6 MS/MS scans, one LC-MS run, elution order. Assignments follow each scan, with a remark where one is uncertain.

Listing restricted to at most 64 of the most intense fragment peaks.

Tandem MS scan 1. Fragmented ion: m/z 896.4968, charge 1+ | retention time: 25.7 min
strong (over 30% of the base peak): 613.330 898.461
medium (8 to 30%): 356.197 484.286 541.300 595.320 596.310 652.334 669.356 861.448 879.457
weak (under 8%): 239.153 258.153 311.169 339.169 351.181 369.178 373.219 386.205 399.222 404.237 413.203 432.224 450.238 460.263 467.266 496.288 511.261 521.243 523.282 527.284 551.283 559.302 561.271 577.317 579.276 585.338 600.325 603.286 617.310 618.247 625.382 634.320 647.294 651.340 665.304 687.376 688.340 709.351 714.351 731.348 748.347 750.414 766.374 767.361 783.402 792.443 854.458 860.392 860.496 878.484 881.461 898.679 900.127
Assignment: NIQGISKH
How sure: 85%
Could also be: none close
Calculated mass: 895.4876 Da
Explained intensity: 61%
Protein match: DNA polymerase nu (POLN, Q7Z5Q5)
What each peak is: 356.197: b3, 386.205: internal QGIS, 413.203: b4, 467.266: y4-NH3, 484.286: y4, 523.282: y5-H2O, 541.300: y5, 585.338: a6, 595.320: b6-H2O, 596.310: b6-NH3, 613.330: b6, 651.340: y6-H2O, 652.334: y6-NH3, 669.356: y6, 878.484: prec-H2O, 879.457: prec-NH3

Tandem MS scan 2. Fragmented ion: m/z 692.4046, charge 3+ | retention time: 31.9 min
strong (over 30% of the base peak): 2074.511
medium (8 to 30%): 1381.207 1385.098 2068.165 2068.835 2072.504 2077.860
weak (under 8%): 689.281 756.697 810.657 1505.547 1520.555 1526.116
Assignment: no confident match

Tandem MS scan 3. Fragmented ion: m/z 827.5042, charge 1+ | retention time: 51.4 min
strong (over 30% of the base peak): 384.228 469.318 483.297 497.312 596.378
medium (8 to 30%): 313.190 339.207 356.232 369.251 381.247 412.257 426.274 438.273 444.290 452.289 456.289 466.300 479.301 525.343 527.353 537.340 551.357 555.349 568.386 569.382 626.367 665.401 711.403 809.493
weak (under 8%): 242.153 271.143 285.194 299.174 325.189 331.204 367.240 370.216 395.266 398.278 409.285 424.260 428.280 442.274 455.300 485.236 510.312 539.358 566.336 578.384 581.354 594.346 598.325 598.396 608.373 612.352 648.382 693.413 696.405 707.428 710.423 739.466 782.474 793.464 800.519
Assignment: ALGAALVNV
How sure: 50%
Could also be: ALQALVGGV [40%]
What each peak is, assuming the first: 242.153: b3, 285.194: a4, 313.190: b4, 331.204: y3, 356.232: a5, 384.228: b5, 426.274: y4-H2O, 444.290: y4, 469.318: a6, 479.301: b6-H2O, 497.312: b6, 568.386: a7, 569.382: a7 M+1, 578.384: b7-H2O, 596.378: b7, 626.367: y7-NH3, 693.413: b8-NH3, 710.423: b8, 809.493: prec-H2O

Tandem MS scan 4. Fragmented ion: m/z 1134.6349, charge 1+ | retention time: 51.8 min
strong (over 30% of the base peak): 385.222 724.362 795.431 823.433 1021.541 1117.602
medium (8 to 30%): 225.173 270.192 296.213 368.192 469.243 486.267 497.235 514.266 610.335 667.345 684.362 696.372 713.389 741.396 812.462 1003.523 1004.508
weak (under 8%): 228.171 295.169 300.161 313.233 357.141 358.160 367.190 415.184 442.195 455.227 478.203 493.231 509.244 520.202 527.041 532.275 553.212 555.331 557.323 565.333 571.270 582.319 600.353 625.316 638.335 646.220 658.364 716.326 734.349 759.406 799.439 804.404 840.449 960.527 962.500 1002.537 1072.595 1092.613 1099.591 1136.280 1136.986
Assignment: RLDELGGVYL
How sure: 95%
Could also be: none close
Calculated mass: 1133.6081 Da
Explained intensity: 55%
Protein match: Dolichyl-diphosphooligosaccharide--protein glycosyltransferase subunit 2 (RPN2, P04844)
What each peak is: 270.192: b2, 295.169: y2, 300.161: internal ELG, 358.160: internal LDE, 385.222: b3, 415.184: internal DELG, 486.267: a4, 514.266: b4, 610.335: b5-NH3, 667.345: b6-NH3, 684.362: b6, 713.389: a7, 724.362: b7-NH3, 741.396: b7, 812.462: a8, 823.433: b8-NH3, 840.449: b8, 960.527: y9-H2O, 1003.523: b9, 1117.602: prec-NH3

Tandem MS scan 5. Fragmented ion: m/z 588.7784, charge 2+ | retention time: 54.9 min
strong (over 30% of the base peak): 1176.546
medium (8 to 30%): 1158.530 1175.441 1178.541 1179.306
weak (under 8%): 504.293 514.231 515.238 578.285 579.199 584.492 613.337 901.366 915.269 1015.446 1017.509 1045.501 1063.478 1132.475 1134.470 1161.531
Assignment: no peptide assigned

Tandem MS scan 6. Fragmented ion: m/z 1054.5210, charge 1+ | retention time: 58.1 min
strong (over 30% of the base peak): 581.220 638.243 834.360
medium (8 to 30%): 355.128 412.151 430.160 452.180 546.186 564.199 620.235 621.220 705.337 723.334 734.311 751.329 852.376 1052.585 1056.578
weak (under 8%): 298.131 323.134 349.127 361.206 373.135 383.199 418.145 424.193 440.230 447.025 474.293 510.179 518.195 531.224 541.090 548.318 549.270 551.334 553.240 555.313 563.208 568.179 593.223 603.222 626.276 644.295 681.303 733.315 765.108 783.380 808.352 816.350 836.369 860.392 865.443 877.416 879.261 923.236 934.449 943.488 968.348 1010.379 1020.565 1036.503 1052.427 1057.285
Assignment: [Gln->pyro-Glu]-QPNEEGITAL
How sure: 98%
Could also be: none close
Calculated mass: 1053.4979 Da
Explained intensity: 64%
Protein match: RelA-associated inhibitor (PPP1R13L, Q8WUF5)
What each peak is: 323.134: b3, 355.128: internal NEE-H2O, 373.135: internal NEE, 430.160: internal NEEG, 452.180: b4, 474.293: y5, 563.208: b5-H2O, 564.199: b5-NH3, 581.220: b5, 620.235: b6-H2O, 621.220: b6-NH3, 638.243: b6, 723.334: a7, 733.315: b7-H2O, 734.311: b7-NH3, 751.329: b7, 834.360: b8-H2O, 852.376: b8, 943.488: y9, 1036.503: prec-H2O

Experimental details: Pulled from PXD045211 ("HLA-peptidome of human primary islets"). The sample analysed here came from Homo sapiens. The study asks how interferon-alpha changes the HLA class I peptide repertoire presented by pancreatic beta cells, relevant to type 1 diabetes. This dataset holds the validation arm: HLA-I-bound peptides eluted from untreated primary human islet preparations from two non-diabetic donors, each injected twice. Sample details: material: pancreatic islets; clinical group: non-diabetic donor; treatment: none (untreated); extract: HLA class I-bound peptides (W6/32 immunoprecipitation). Take into account that no protease digestion was applied to these peptides. The instrument in this experiment was timsTOF SCP.